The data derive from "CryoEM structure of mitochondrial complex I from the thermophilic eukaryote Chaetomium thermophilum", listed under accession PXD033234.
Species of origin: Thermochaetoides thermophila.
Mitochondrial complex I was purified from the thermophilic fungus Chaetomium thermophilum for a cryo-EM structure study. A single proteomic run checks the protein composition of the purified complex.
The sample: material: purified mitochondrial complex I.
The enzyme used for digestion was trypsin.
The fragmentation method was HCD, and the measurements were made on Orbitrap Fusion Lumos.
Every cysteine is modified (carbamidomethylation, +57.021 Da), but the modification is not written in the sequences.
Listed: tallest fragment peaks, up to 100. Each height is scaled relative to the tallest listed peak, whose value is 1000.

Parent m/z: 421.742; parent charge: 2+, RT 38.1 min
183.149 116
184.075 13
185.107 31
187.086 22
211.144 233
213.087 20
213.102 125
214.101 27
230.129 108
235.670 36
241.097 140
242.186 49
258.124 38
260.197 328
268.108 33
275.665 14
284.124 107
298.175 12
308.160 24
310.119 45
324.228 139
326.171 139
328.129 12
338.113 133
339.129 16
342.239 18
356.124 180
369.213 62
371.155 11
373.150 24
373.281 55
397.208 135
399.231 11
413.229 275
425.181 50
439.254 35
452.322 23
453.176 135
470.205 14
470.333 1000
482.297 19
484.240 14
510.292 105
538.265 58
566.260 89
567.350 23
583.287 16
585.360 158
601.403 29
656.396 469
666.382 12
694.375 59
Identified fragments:
m/z 470.33: y4
m/z 656.40: y6
m/z 260.20: y2
m/z 413.23: p-17^2
m/z 211.14: int(PL)
m/z 585.36: y5
m/z 324.23: int(PLL)
m/z 326.17: int(DPL)
m/z 397.21: int(ADPL)
m/z 183.15: int(PL-28)
m/z 230.13: a2
m/z 284.12: int(ADP)
m/z 373.28: y3
m/z 242.19: y2-18
m/z 258.12: b2
m/z 235.67: y4^2
m/z 439.25: int(DPLL)
m/z 373.15: b3
m/z 567.35: y5-18
m/z 452.32: y4-18
m/z 213.09: int(DP)
m/z 583.29: b5
m/z 470.21: b4
Rank 1: WADPLLK
Match probability: 0.99
Next best: none found
PTMs: none
Calculated mass: 841.4698 Da
Cleavages seen: 5 of 6
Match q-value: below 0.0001
From protein: Mitochondrial respiratory chain complexes assembly protein rca1-like protein (CTHT_0029080, G0S820)
Position in protein: 737-743
Species: Chaetomium thermophilum
Precursor neutral mass: 841.469 Da
Stretches of unproven order: L6-K7